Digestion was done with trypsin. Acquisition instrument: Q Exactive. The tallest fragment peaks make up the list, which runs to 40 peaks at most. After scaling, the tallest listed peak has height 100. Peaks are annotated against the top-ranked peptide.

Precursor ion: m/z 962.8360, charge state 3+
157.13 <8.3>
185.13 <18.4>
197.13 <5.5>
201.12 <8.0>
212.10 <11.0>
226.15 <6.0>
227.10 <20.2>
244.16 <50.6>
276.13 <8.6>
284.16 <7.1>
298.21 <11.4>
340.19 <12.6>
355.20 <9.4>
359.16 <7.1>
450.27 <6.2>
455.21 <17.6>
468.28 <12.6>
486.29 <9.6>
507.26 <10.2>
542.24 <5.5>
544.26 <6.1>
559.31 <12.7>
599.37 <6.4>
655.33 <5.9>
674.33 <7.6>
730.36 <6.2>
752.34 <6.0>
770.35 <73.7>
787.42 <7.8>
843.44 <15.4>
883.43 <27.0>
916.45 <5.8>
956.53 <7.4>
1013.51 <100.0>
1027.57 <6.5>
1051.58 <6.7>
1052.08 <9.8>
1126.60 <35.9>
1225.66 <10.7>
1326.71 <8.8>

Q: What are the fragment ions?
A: y2 +PK (244.16), y5 +SLD (559.31), y6 +D (674.33), y7 +I (787.42), y9 +PE (1013.51), y9^2 (507.26), y10 +I (1126.60), y11 +V (1225.66), y12 +T (1326.71), b2 +LA (185.13), b3 +I (298.21), b5 +ST (486.29), b6 +L (599.37), b8 +ED (843.44), b9 +L (956.53), b10 +A (1027.57), y2-H2O (226.15), b5-H2O (468.28), a2 (157.13), internal IS (201.12), internal PE (227.10), internal FQ (276.13), internal IPE (340.19), internal PEID (455.21), internal PEIDS (542.24), internal PEIDSL (655.33)

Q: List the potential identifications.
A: LAISTLEDLANGSFQTVIPEIDSLDPK
Estimated confidence: 0.99

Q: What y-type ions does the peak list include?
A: y2, y5, y6, y7, y9, y10, y11 and y12.

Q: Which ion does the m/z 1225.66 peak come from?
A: Peak m/z 1225.66 -> y11: the last 11 residues (VIPEIDSLDPK), charge 1+.

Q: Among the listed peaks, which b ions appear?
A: b2, b3, b5, b6, b8, b9 and b10.